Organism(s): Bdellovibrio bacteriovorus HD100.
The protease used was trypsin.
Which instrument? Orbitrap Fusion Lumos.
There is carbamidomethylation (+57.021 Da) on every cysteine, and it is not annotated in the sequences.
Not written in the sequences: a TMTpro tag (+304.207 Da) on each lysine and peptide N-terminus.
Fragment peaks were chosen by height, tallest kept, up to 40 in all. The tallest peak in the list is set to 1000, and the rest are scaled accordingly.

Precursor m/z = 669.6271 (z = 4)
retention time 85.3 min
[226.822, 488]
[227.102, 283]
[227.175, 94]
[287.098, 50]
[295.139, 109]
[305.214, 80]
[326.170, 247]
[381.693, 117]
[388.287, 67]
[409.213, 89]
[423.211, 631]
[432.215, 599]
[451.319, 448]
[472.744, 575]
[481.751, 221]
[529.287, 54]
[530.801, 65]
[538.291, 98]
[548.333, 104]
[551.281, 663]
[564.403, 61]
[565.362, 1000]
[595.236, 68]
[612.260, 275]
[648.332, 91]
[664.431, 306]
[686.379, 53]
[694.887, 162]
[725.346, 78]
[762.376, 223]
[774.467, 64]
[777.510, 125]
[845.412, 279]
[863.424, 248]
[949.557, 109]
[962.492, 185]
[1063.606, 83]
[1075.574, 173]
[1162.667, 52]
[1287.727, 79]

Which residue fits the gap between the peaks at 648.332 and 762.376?
Here the gap is 114.044, a match for asparagine (N) with its residue mass of 114.043.

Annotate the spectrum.
451.319 y1 +K | 565.362 y2 +N | 664.431 y3 +V | 777.510 y4 +L | 949.557 y6 +GD | 1063.606 y7 +N | 1162.667 y8 +V | 694.887 y10^2 +PE | 551.281 b2 +MD | 648.332 b3 +P | 762.376 b4 +N | 863.424 b5 +T | 962.492 b6 +V | 1075.574 b7 +L | 1287.727 b9 +IV | 548.333 y2-17 | 686.379 y10-17^2 | 845.412 b5-18 | 227.102 internal-PE | 227.175 internal-LI | 287.098 internal-NGD | 326.170 internal-VPE | 612.260 internal-PEVNGD | 305.214 whole tag

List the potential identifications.
MDPNTVLIVPEVNGDLVNK (0.99)

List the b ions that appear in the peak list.
b2, b3, b4, b5, b6, b7 and b9.

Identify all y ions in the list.
y1, y2, y3, y4, y6, y7, y8 and y10.

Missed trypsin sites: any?
No.

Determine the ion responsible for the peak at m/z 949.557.
That peak, m/z 949.557, is y6: the last 6 residues (GDLVNK), charge 1+.